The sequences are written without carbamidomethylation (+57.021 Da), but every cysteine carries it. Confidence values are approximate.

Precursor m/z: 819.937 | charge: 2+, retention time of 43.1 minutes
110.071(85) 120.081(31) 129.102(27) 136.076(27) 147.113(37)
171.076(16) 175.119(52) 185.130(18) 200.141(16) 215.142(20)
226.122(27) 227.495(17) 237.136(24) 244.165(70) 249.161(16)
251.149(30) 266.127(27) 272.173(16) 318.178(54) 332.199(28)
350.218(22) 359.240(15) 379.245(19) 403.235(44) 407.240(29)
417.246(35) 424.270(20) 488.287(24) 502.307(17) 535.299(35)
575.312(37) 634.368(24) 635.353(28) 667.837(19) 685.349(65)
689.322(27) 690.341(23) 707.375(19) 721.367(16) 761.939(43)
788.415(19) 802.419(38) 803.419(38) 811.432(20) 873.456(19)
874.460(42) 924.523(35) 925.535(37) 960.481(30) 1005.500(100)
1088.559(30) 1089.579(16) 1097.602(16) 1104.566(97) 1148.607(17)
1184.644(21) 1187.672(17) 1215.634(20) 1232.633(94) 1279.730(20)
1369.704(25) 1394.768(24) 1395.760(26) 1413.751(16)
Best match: GVLHQVMALDSEALR (prob. 99%)
Bond coverage: 11 of 14
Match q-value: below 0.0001
Source protein: DnaJ homolog subfamily C member 11 (DNAJC11, Q2NL21)
Measured neutral mass: 1637.859 Da
Order taken from the database: G1-L3, A13-L14
Fragment assignments: 110.071 = immonium H | 129.102 = a2 | 175.119 = y1 | 185.130 = AL internal | 251.149 = LH internal | 266.127 = HQ internal | 350.218 = VLH internal | 359.240 = y3 | 379.245 = a4 | 407.240 = b4 | 488.287 = y4 | 535.299 = b5 | 575.312 = y5 | 634.368 = b6 | 685.349 = y12^2 | 690.341 = y6 | 803.419 = y7 | 811.432 = prec-NH3^2 | 874.460 = y8 | 1005.500 = y9 | 1104.566 = y10 | 1232.633 = y11 | 1369.704 = y12

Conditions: The material is from Bos taurus. Sample details: strain: Holstein; material: rumen epithelium. The proteins were cleaved with trypsin. Setup: Q Exactive HF, HCD.